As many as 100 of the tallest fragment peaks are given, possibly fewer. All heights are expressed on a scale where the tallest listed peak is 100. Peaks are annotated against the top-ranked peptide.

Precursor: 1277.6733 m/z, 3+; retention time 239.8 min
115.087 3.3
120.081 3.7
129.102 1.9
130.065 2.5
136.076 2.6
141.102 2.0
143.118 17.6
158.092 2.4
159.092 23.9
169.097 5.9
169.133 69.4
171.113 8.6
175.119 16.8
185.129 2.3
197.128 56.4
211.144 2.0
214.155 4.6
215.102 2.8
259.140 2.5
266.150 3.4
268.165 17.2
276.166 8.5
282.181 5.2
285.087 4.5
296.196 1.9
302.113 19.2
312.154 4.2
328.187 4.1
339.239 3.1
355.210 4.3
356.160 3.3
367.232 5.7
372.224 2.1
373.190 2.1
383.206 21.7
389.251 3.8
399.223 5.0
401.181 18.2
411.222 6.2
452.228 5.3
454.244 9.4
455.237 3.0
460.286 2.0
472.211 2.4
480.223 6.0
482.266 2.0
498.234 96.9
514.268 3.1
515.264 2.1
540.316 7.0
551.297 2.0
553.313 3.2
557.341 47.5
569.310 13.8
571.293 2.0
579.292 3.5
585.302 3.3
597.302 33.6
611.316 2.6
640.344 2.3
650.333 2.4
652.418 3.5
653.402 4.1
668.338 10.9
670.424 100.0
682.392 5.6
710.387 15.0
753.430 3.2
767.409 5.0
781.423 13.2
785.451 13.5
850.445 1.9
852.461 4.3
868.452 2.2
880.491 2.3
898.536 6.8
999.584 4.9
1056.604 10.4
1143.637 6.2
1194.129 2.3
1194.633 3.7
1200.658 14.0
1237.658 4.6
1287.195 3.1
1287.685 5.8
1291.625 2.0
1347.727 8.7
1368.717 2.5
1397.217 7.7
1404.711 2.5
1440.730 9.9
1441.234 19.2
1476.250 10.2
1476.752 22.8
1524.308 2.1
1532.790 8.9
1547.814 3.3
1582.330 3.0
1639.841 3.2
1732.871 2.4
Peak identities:
175.119  y(1) +R
276.166  y(2) +T
389.251  y(3) +L
460.286  y(4) +A
557.341  y(5) +P
670.424  y(6) +L
785.451  y(7) +D
898.536  y(8) +L
999.584  y(9) +T
1056.604  y(10) +G
1143.637  y(11) +S
1200.658  y(12) +G
1347.727  y(13) +F
1476.752  y(14) +E
1547.814  y(15) +A
1194.129  y(23)(2+)
1237.658  y(24)(2+) +S
1287.195  y(25)(2+) +V
1368.717  y(26)(2+) +Y
1397.217  y(27)(2+) +G
1440.730  y(28)(2+) +S
1476.250  y(29)(2+) +A
1532.790  y(30)(2+) +L
1582.330  y(31)(2+) +V
1639.841  y(32)(2+) +D
1732.871  y(33)(2+) +W
171.113  b(2) +AV
268.165  b(3) +P
367.232  b(4) +V
553.313  b(5) +W
668.338  b(6) +D
767.409  b(7) +V
880.491  b(8) +L
158.092  y(1)-17
259.140  y(2)-17
372.224  y(3)-17
540.316  y(5)-17
652.418  y(6)-18
653.402  y(6)-17
650.333  b(6)-18
143.118  a(2)
339.239  a(4)
640.344  a(6)
141.102  int(PA-28)
169.097  int(PA)
169.133  int(VP-28)
185.129  int(LA)
197.128  int(VP)
211.144  int(LP)
215.102  int(DV)
282.181  int(LPA)
296.196  int(VPV)
302.113  int(WD)
328.187  int(DVL)
383.206  int(PVW)
399.223  int(DVLA)
401.181  int(VWD)
498.234  int(PVWD)
514.268  int(WDVL)
597.302  int(PVWDV)
710.387  int(PVWDVL)
120.081  immonium F
136.076  immonium Y
159.092  immonium W
1194.633  y(23)(2+) 13C
1441.234  y(28)(2+) 13C
First choice: AVPVWDVLASGYVSGAAREELLAEFGSGTLDLPALTR
Reliability: confident
PTMs: none; Monoisotopic mass: 3829.9891 Da; Precursor mass error: +2.4 ppm; Share of listed intensity explained: 86%; Protein match: Epiplakin (EPPK1, P58107); Protein's organism: Homo sapiens; Neutral mass: 3829.998 Da; Residues the ladder does not order: A1-V2, G15-L22

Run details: Species sampled: Homo sapiens. The sample: strain: ZR-75-1; material: cultured breast cancer cells; health: breast carcinoma cell line; method: label-free LC-MS/MS, Q Exactive. Digest: trypsin. MS2 fragmentation method: HCD.